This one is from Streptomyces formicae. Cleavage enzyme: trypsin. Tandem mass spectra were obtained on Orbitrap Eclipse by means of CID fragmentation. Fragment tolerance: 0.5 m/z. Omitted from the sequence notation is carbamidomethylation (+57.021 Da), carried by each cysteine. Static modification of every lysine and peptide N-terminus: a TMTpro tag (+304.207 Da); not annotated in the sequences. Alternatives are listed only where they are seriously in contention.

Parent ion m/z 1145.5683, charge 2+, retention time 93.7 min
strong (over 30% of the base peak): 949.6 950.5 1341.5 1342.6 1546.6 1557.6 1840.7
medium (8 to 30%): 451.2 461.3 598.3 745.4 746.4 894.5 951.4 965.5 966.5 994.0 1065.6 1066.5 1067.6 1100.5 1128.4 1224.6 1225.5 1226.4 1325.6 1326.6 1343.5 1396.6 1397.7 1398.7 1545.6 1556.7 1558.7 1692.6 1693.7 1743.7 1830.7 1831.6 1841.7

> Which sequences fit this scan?
GVSWCATCDGFFFK (almost certain)

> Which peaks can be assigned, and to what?
451.2 y(1), 461.3 b(2), 598.3 y(2), 745.4 y(3), 894.5 b(5), 949.6 y(5), 965.5 b(6), 1066.5 b(7), 1224.6 y(7), 1325.6 y(8), 1326.6 y(8) 13C, 1341.5 b(9), 1396.6 y(9), 1545.6 b(11), 1556.7 y(10), 1692.6 b(12)

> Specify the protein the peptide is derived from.
Thioredoxin reductase (trxB, A0ABY3WY69), residues 132 to 145 (not unique: other genes encoding it, 1).

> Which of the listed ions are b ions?
b2, b5, b6, b7, b9, b11 and b12.

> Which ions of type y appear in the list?
y1, y2, y3, y5, y7, y8, y9 and y10.

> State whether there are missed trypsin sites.
None were missed.